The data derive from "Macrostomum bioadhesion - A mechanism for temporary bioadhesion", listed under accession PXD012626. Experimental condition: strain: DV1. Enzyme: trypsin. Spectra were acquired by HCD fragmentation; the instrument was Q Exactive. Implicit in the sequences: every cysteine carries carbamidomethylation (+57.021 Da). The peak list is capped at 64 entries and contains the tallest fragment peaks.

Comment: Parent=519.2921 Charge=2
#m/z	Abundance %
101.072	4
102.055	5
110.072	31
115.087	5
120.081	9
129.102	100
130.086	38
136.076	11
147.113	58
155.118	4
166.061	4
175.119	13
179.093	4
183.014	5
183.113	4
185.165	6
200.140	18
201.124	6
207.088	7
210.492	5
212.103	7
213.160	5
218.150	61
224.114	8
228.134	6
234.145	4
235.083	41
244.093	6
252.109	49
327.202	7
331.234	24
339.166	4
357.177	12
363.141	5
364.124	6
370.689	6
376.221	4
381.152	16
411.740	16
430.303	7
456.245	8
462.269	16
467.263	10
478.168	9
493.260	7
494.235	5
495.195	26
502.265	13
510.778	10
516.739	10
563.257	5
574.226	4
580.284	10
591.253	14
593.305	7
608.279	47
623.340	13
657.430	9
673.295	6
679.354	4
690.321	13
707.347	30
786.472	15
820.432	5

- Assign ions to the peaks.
  y1 +K at 147.113, y2 +A at 218.150, y3 +I at 331.234, y4 +V at 430.303, y6 +NI at 657.430, y7 +E at 786.472, y8^2 +H at 462.269, b2 +NH at 252.109, b3 +E at 381.152, b4 +N at 495.195, b5 +I at 608.279, b6 +V at 707.347, b7 +I at 820.432, y1-18 at 129.102, y1-17 at 130.086, y2-18 at 200.140, y2-17 at 201.124, b2-17 at 235.083, b3-18 at 363.141, b3-17 at 364.124, b4-17 at 478.168, b5-17 at 591.253, b6-17 at 690.321, a2 at 224.114, a5 at 580.284, a6 at 679.354, precursor-17^2 at 510.778, internal IV-28 at 185.165, internal IV at 213.160, internal NI at 228.134, internal EN at 244.093, internal NIV at 327.202, internal ENI-18 at 339.166, internal ENI at 357.177, internal ENIV at 456.245, internal HENI at 494.235, immonium E at 102.055, immonium H at 110.072

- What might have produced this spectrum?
  NHENIVIAK
P(correct): 99%
Could also be: none

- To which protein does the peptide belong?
  Protein disulfide-isomerase (A0A1I8HRX2), residues 417 to 425 (other genes whose proteins hold it: 1).

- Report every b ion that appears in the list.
  b2, b3, b4, b5, b6 and b7.

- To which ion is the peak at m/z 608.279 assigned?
  Identity of m/z 608.279: b5 - the first 5 residues (NHENI), charge 1+.